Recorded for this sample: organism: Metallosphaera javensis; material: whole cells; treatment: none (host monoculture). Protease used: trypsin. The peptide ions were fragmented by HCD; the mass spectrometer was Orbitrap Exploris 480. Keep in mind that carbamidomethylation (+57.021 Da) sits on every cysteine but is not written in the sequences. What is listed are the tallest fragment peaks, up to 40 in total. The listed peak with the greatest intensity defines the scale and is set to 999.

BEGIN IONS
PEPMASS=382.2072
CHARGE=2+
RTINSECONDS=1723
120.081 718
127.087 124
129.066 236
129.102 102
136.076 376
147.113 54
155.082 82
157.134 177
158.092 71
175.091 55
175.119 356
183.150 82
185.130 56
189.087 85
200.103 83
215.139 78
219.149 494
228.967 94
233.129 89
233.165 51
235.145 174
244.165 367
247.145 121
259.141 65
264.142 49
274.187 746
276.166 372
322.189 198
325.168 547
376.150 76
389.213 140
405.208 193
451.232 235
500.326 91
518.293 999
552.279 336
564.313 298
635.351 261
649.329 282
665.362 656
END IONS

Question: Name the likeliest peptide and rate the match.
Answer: GAAIEFR (prob. 0.99)

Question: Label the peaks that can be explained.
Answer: [(120.081, "immonium F"), (129.066, "b2"), (158.092, "y1-17"), (175.119, "y1"), (200.103, "b3"), (322.189, "y2"), (451.232, "y3"), (564.313, "y4"), (635.351, "y5")]